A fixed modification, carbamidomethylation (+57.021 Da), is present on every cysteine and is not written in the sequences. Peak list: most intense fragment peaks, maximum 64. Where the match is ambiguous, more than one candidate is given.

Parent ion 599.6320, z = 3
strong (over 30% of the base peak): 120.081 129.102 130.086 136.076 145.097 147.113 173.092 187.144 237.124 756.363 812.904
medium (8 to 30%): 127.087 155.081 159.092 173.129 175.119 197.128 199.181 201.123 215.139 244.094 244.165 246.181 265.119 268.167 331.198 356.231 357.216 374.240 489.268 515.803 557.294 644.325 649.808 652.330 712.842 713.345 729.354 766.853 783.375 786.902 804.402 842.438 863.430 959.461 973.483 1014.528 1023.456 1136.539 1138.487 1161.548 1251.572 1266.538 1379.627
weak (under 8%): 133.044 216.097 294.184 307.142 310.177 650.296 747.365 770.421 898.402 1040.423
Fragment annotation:
- 147.113: y1 +K
- 246.181: y2 +V
- 374.240: y3 +Q
- 489.268: y4 +N[+0.9840]
- 652.330: y5 +Y
- 783.375: y6 +M
- 898.402: y7 +D
- 712.842: y11^2
- 756.363: y12^2 +S
- 812.904: y13^2 +L
- 863.430: y14^2 +T
- 173.092: b2 +AT
- 1014.528: b9
- 129.102: y1-H2O
- 130.086: y1-NH3
- 356.231: y3-H2O
- 357.216: y3-NH3
- 155.081: b2-H2O
- 268.167: b3-H2O
- 145.097: a2
- 173.129: LS-CO internal
- 187.144: TL-CO internal
- 197.128: TL-H2O internal
- 201.123: LS internal
- 215.139: TL internal
- 216.097: SQ internal
- 244.094: N[+0.9840]Q internal
- 136.076: immonium Y
- 713.345: y11^2 13C
Sequence: ATLSQRLEDMYN[+0.9840]QVK - 0.99
Calculated monoisotopic mass: 1795.8774 Da | Backbone bonds with an ion: 11 of 14 | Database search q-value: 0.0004 | Protein: Apolipoprotein A-I (LOC127362115, A0A8P4GDQ8) | Residues: 64-78 | Observed mass: 1795.874 Da

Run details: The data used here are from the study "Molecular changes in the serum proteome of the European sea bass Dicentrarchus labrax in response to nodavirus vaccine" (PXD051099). This sample is of Dicentrarchus labrax origin. The sample: material: blood serum. The digestion used trypsin. The mass spectrometer was Orbitrap Exploris 480.